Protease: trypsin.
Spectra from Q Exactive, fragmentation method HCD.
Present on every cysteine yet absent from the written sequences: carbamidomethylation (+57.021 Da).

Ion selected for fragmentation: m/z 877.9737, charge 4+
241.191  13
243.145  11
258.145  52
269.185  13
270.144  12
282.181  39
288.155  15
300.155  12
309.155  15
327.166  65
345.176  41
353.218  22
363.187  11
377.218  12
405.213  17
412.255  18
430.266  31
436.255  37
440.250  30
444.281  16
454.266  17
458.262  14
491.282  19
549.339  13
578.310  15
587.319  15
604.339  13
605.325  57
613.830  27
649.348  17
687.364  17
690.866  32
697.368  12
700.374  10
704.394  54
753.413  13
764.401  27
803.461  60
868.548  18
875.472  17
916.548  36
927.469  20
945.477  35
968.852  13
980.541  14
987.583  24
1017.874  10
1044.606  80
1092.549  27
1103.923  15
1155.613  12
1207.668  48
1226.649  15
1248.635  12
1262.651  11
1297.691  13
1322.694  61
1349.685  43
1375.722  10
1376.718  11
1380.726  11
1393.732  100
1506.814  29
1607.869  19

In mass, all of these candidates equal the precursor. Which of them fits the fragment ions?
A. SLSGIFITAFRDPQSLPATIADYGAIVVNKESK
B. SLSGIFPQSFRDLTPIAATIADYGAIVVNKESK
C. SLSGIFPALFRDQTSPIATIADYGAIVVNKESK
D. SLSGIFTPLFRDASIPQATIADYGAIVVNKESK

Option B. Ion matches (b and y): 20 for A, 22 for B, 20 for C and 20 for D.

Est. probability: 99%
Annotation: 1393.732: y13, 1044.606: y10, 327.166: b4-H2O, 1322.694: y12, 803.461: y7, 605.325: b6, 704.394: y6, 258.145: int(KE), 1207.668: y11, 345.176: b4, 282.181: int(PIA), 916.548: y8, 430.266: a5, 440.250: b5-H2O, 1506.814: y14, 987.583: y9, 353.218: int(PIAA), 1607.869: y15, 491.282: y4, 875.472: y17^2, 405.213: int(SGIF), 454.266: int(PIAAT), 687.364: y6-NH3, 288.155: b3, 587.319: b6-H2O, 980.541: y19^2, 458.262: b5, 604.339: y11^2, 968.852: y27^3, 300.155: int(IAD), 270.144: b3-H2O, 697.368: y13^2, 363.187: y3, 1376.718: y13-H2O M+1, 243.145: int(NK), 1017.874: y28^3, 1375.722: y13-H2O